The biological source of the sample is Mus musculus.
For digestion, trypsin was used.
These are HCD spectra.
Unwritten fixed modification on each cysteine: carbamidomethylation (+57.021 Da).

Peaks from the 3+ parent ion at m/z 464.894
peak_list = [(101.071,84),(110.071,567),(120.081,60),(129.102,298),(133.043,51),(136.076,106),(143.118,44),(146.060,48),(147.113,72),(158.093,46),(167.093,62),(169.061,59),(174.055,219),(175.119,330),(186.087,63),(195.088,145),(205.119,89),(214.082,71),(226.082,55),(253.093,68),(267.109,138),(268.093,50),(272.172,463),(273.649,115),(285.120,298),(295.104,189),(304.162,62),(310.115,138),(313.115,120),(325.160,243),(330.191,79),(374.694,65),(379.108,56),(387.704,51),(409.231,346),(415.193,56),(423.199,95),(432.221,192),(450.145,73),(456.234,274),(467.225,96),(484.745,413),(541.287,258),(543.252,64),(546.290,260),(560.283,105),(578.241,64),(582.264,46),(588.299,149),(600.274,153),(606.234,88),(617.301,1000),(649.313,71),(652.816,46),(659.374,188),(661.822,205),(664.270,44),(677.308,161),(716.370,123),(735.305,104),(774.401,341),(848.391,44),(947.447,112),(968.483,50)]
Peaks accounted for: {"101.071": "imm Q", "133.043": "imm C(cam)", "158.093": "y1-NH3", "175.119": "y1", "304.162": "y2", "415.193": "y3-NH3", "432.221": "y3", "450.145": "W[Dioxidation]CA internal", "543.252": "y4-NH3", "560.283": "y4", "578.241": "KW[Dioxidation]CA internal", "600.274": "y5-NH3", "617.301": "y5", "649.313": "a5", "677.308": "b5", "716.370": "y6"}
Best hit: VKW[Dioxidation]CAVGQQER, strong
Mods: dioxidation on W3
Molecular formula: C58H93N19O19S
Matched intensity: 27%
Bonds covered: 6 of 10
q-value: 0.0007
Protein match: Inhibitor of carbonic anhydrase (Inhca, Q9DBD0)
Location: 355-365
Neutral mass: 1391.660 Da